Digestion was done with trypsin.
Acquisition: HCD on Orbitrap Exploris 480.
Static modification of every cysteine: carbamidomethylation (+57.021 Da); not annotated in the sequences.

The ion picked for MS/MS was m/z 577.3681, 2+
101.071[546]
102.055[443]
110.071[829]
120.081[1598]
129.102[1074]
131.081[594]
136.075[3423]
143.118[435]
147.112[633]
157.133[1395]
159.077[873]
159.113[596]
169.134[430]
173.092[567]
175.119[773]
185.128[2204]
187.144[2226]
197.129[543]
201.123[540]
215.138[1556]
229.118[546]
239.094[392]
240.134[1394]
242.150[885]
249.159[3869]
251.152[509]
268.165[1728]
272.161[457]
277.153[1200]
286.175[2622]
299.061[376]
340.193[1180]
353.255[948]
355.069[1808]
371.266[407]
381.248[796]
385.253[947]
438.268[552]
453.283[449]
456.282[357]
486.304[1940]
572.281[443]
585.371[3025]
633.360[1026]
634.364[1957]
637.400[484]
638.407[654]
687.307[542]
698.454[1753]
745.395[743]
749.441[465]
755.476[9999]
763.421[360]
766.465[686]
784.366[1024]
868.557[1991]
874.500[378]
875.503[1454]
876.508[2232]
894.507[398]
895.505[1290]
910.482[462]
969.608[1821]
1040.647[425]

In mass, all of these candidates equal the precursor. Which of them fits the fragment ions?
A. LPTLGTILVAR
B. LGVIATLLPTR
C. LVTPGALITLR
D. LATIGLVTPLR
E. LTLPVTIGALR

Candidate D: LATIGLVTPLR. Matches (b and y ions) = 2 for A, 3 for B, 2 for C, 12 for D and 3 for E.

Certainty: 99%
Peak labels: {"175.12": "y1", "385.25": "y3", "486.30": "y4", "585.37": "y5", "698.45": "y6", "755.48": "y7", "868.56": "y8", "969.61": "y9", "1040.65": "y10", "185.13": "b2", "286.18": "b3", "456.28": "b5", "268.17": "b3-H2O", "381.25": "b4-H2O", "438.27": "b5-H2O", "157.13": "a2", "173.09": "int AT", "187.14": "int TI-CO", "197.13": "int TI-H2O", "201.12": "int VT", "215.14": "int TI", "272.16": "int TIG"}